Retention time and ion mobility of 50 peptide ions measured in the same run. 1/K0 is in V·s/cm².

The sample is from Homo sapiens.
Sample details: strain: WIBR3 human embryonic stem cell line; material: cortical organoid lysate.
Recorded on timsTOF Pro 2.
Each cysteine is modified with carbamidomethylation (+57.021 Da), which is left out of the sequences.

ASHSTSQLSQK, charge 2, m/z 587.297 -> 1/K0 0.852, RT 1.0 min
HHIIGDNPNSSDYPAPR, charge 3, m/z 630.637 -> 1/K0 0.835, RT 28.7 min
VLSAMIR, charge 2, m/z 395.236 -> 1/K0 0.739, RT 27.8 min
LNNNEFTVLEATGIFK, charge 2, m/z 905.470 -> 1/K0 1.066, RT 76.9 min
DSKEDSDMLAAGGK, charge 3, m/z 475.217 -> 1/K0 0.738, RT 16.1 min
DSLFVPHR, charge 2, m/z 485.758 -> 1/K0 0.787, RT 26.5 min
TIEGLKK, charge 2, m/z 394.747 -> 1/K0 0.724, RT 4.3 min
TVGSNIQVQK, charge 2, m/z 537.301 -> 1/K0 0.825, RT 14.3 min
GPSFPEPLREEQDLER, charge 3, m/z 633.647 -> 1/K0 0.817, RT 48.3 min
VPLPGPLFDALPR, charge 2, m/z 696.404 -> 1/K0 0.943, RT 75.0 min
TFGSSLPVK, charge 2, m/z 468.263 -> 1/K0 0.778, RT 32.1 min
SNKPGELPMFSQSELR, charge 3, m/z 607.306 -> 1/K0 0.791, RT 47.1 min
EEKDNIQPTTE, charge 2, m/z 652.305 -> 1/K0 0.923, RT 12.9 min
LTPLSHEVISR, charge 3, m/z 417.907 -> 1/K0 0.737, RT 27.7 min
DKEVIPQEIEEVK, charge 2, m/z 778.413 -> 1/K0 0.992, RT 41.8 min
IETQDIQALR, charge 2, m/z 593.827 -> 1/K0 0.868, RT 34.9 min
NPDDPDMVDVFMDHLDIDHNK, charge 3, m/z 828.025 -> 1/K0 0.969, RT 72.3 min
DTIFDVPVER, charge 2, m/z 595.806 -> 1/K0 0.866, RT 57.1 min
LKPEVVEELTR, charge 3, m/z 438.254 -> 1/K0 0.726, RT 39.1 min
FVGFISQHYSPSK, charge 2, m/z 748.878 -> 1/K0 0.993, RT 39.1 min
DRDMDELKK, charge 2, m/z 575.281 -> 1/K0 0.857, RT 7.1 min
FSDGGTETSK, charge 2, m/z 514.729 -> 1/K0 0.796, RT 4.3 min
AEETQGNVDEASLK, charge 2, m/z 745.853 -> 1/K0 0.946, RT 18.9 min
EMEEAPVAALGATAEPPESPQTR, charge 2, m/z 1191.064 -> 1/K0 1.203, RT 53.1 min
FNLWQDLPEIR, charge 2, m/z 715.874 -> 1/K0 0.939, RT 77.2 min
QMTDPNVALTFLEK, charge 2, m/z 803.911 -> 1/K0 1.020, RT 66.2 min
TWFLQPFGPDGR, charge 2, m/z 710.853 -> 1/K0 0.923, RT 70.0 min
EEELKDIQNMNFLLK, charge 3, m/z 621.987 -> 1/K0 0.831, RT 64.5 min
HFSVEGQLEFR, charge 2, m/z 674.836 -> 1/K0 0.942, RT 46.0 min
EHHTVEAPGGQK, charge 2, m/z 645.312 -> 1/K0 0.898, RT 3.7 min
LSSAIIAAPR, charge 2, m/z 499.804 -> 1/K0 0.832, RT 33.7 min
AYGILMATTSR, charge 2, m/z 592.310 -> 1/K0 0.876, RT 42.8 min
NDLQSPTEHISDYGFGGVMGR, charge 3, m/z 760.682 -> 1/K0 0.898, RT 56.1 min
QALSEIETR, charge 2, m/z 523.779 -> 1/K0 0.861, RT 21.7 min
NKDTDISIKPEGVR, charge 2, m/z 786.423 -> 1/K0 0.973, RT 20.4 min
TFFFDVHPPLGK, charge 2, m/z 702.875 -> 1/K0 0.950, RT 62.1 min
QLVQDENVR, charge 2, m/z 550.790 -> 1/K0 0.876, RT 16.1 min
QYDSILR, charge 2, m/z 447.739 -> 1/K0 0.793, RT 26.9 min
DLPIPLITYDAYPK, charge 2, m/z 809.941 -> 1/K0 1.012, RT 80.6 min
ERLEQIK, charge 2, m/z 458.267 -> 1/K0 0.790, RT 8.1 min
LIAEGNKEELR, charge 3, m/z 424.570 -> 1/K0 0.714, RT 15.3 min
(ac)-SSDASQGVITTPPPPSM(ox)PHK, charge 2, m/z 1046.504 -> 1/K0 1.159, RT 36.7 min
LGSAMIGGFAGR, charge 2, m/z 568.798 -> 1/K0 0.852, RT 43.9 min
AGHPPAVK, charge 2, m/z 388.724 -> 1/K0 0.748, RT 1.8 min
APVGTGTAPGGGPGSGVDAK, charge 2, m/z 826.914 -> 1/K0 0.999, RT 21.4 min
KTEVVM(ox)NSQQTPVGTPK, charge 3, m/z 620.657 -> 1/K0 0.811, RT 16.5 min
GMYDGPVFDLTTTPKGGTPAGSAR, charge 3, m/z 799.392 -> 1/K0 0.926, RT 54.7 min
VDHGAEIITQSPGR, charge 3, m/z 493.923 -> 1/K0 0.749, RT 21.1 min
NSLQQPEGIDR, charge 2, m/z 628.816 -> 1/K0 0.873, RT 20.7 min
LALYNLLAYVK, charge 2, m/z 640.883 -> 1/K0 0.932, RT 82.8 min